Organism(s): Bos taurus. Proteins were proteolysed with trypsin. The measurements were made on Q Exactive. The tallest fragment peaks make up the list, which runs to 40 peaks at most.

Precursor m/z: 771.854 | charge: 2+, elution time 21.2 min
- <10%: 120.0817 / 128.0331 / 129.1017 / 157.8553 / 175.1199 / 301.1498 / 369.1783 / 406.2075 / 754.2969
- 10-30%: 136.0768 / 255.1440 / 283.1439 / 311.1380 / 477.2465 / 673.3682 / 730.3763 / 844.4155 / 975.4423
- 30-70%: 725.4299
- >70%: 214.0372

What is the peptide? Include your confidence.
FYEQMNGPVAGSSR
Match confidence: almost certain, 99%
Competing matches: n/a

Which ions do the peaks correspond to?
283.1439	a2
730.3763	y8
477.2465	y5
136.0768	Y immonium
844.4155	y9
311.1380	b2
673.3682	y7
175.1199	y1
120.0817	F immonium
406.2075	y4